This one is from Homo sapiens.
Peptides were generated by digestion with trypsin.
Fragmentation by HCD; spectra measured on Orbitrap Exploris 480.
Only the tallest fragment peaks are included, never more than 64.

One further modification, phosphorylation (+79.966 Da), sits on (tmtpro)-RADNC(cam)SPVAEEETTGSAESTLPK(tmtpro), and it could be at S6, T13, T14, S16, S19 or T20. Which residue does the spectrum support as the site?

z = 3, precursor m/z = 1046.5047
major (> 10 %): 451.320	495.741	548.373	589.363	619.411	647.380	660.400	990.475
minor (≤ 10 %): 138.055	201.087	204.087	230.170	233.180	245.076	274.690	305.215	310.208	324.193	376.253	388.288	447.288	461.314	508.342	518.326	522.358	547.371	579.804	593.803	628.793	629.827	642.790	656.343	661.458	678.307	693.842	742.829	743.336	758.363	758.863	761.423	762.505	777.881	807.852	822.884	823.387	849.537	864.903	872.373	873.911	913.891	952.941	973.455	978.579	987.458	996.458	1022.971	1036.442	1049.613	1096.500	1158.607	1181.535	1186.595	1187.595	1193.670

S6 is the modified position, so the peptide reads (tmtpro)-RADNC(cam)S(ph)PVAEEETTGSAESTLPK(tmtpro). ion(s): b8 2+ at 642.790, b9 2+ at 678.307 and b10 2+ at 742.829 | fits: S6 | does not fit: T13. When tested against b8 2+ at 642.790, b9 2+ at 678.307 and b10 2+ at 742.829, the placement at S6 holds and the placement at T14 does not. Checked against b8 2+ at 642.790, b9 2+ at 678.307 and y9 at 1193.670: S6 fits, no fit for S16.

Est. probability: 0.99
Labelled peaks:
201.087: internal AE
274.690: y2 2+
305.215: tag ion
324.193: b3 2+
451.320: y1
461.314: b1
495.741: b6-H3PO4 2+
548.373: y2
593.803: b8-H3PO4 2+
642.790: b8 2+
647.380: b3
661.458: y3
678.307: b9 2+
693.842: b10-H3PO4 2+
742.829: b10 2+
743.336: b10 2+ isotope
758.363: b11-H3PO4 2+
758.863: b11-H3PO4 2+ isotope
761.423: b4
762.505: y4
822.884: b12-H3PO4 2+
823.387: b12-H3PO4 2+ isotope
849.537: y5
913.891: b13-NH3 2+
978.579: y6
990.475: b6-H3PO4
1036.442: b16-NH3 2+
1049.613: y7
1186.595: b8-H3PO4
1187.595: b8-H3PO4 isotope
1193.670: y9